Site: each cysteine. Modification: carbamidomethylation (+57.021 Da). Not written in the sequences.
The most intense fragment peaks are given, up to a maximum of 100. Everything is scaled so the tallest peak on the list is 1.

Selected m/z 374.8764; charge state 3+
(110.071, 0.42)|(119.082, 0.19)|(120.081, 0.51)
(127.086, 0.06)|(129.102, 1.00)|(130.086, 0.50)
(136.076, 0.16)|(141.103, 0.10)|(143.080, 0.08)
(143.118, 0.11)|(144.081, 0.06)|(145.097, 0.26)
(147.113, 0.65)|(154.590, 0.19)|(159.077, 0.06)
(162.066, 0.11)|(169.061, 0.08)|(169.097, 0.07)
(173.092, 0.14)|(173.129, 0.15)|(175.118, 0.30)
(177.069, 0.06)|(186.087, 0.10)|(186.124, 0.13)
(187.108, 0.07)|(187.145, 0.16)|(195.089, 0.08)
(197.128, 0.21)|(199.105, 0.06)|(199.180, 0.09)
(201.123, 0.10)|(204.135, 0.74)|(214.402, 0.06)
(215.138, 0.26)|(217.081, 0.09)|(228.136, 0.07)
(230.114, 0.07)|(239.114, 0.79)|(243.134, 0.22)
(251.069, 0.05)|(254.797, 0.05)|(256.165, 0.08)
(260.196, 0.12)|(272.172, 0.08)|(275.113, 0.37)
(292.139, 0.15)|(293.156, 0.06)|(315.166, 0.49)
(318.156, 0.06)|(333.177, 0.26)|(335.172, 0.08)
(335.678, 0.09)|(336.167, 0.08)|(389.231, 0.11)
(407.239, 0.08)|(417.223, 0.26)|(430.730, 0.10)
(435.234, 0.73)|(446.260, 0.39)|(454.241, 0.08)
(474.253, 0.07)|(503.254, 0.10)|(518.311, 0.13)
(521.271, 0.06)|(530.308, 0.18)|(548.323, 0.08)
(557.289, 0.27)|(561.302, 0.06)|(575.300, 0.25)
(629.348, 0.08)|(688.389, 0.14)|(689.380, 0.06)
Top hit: HTPVLELEGK
Certainty: near certain, 99%
Modifications: none
Precursor error: -0.6 ppm
Cleavages seen: 8 of 9
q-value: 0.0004
Organism: Mus musculus
Neutral mass: 1121.607 Da
Residues the ladder does not order: H1-T2
Ion assignments:
- 147.113: y1+
- 204.135: y2+
- 333.177: y3+
- 446.260: y4+
- 575.300: y5+
- 688.389: y6+
- 239.114: b2+
- 336.167: b3+
- 435.234: b4+
- 548.323: b5+
- 129.102: y1-H2O+
- 130.086: y1-NH3+
- 186.124: y2-H2O+
- 187.108: y2-NH3+
- 315.166: y3-H2O+
- 557.289: y5-H2O+
- 318.156: b3-H2O+
- 417.223: b4-H2O+
- 530.308: b5-H2O+
- 407.239: a4+
- 197.128: internal PV
- 215.138: internal LE-CO
- 243.134: internal LE
- 110.071: H immonium

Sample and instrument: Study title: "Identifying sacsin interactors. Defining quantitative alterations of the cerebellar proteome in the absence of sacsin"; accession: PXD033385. Species in the dataset: Homo sapiens and Mus musculus. Sample conditions: strain: C57BL/6; material: cerebellum; genotype: Sacs knockout; extract: whole tissue lysate (8 M urea); method: Orbitrap Exploris 480. Digestion protease: trypsin. Precursors were fragmented using HCD.